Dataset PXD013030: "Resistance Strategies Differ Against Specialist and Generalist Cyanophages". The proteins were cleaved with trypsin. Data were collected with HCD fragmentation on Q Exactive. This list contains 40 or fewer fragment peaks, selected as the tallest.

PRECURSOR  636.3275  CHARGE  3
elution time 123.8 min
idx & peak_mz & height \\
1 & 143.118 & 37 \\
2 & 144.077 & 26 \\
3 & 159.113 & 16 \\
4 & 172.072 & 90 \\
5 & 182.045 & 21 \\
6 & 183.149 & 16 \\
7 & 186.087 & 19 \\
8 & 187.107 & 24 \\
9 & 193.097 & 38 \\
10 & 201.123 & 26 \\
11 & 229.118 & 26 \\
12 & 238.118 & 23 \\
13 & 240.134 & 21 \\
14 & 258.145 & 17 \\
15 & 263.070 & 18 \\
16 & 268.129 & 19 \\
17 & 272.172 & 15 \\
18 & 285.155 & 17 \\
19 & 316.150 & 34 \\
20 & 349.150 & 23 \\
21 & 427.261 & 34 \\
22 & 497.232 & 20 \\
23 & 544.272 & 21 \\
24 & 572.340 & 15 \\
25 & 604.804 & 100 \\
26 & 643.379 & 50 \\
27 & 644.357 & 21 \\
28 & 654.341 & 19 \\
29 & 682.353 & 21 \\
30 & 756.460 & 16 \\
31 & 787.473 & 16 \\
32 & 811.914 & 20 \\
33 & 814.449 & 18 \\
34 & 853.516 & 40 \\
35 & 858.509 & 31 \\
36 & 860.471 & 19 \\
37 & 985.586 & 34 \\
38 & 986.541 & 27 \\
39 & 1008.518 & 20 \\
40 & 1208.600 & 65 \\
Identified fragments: 144.077 -> a2, 172.072 -> b2, 258.145 -> y2-NH3, 285.155 -> b3, 316.150 -> int SVE, 604.804 -> y11++, 654.341 -> y12++, 811.914 -> y15++, 1208.600 -> y11
Top candidate: (cam)-GGISVEVPAGLEHNQSQK (prob. 0.35)
Observed mass: 1905.961 Da